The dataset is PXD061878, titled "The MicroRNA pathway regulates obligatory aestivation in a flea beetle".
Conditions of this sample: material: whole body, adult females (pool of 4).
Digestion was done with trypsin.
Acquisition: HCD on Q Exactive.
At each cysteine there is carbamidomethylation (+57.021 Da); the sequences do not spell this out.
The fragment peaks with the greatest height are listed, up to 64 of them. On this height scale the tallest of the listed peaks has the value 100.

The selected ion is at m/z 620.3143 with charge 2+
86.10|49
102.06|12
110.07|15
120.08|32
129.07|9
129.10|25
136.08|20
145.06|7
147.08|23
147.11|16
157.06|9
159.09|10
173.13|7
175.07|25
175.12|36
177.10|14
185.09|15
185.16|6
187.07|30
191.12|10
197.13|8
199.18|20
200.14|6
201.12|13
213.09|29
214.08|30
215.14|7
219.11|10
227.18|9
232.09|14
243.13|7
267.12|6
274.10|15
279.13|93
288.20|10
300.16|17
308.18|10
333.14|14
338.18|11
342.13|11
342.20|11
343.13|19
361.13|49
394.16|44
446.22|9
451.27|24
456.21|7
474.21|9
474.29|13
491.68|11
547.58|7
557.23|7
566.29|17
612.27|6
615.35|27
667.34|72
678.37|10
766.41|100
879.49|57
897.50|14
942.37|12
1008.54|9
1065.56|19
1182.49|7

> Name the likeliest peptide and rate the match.
* SSGEIVTDIYR, very high

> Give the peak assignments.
[(175.12, "y1"), (338.18, "y2"), (451.27, "y3"), (566.29, "y4"), (667.34, "y5"), (766.41, "y6"), (879.49, "y7"), (1008.54, "y8"), (1065.56, "y9"), (175.07, "b2"), (232.09, "b3"), (361.13, "b4"), (157.06, "b2-H2O"), (214.08, "b3-H2O"), (343.13, "b4-H2O"), (456.21, "b5-H2O"), (147.08, "a2"), (333.14, "a4"), (145.06, "int SG"), (173.13, "int VT-CO"), (187.07, "int GE"), (201.12, "int VT"), (215.14, "int EI-CO"), (243.13, "int EI"), (274.10, "int SGE"), (300.16, "int GEI"), (342.20, "int EIV"), (86.10, "imm. L/I"), (102.06, "imm. E"), (136.08, "imm. Y")]